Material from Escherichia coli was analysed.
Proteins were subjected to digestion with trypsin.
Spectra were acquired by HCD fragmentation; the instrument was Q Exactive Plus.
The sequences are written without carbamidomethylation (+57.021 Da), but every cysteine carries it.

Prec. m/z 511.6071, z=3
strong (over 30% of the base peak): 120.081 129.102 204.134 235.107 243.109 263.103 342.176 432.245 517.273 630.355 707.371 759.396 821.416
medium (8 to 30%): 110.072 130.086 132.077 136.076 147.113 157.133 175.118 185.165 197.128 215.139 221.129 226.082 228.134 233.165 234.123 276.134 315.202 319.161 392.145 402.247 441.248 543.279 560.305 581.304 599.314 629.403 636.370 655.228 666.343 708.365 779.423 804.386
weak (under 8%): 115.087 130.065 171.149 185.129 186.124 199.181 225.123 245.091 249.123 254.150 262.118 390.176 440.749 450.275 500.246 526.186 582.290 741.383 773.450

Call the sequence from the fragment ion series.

A neutral mass of 1531.799 Da follows from the precursor at m/z 511.6071 with charge 3+.

y series (read from the C-terminus; start 19.018, water plus a proton):
y1 147.113: +128.095 = K
y2 204.134: +57.021 = G
y3 319.161: +115.027 = D
y4 432.245: +113.084 = L/I
y5 560.305: +128.060 = Q
y6 707.371: +147.066 = F
y7 821.416: +114.045 = N
Delta (MH+ - last y): 711.39 = an unresolved gap

Take a proton (1.007) as the start and read the b series from the N-terminus:
b2 243.109: +242.102 = possibly N + Q (order not shown)
b3 342.176: +99.067 = V
b4 441.248: +99.072 = V
b6 599.314: +158.066 = possibly A + S, or G + T (order not shown)

Given the precursor mass, the b ion at 599.314 and the y ion at 821.416 break bonds that are 113.08 apart: L/I

That gives <242.102>VV<158.066>LNFQLDGK; these steps do not settle the rest. Mass does not tell L from I, so L stands for either.

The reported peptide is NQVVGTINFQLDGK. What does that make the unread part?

242.102: NQ, 242.102 by calculation
158.066: GT, 158.069 by calculation
Peptide mass: 1531.799 Da (calculated).

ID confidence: near certain, 99%
Annotated peaks: 147.113 y1 | 204.134 y2 | 319.161 y3 | 432.245 y4 | 560.305 y5 | 707.371 y6 | 821.416 y7 | 243.109 b2 | 342.176 b3 | 441.248 b4 | 599.314 b6 | 129.102 y1-H2O | 130.086 y1-NH3 | 186.124 y2-H2O | 543.279 y5-NH3 | 804.386 y7-NH3 | 226.082 b2-NH3 | 581.304 b6-H2O | 582.290 b6-NH3 | 390.176 int(NFQ) | 120.081 imm(F)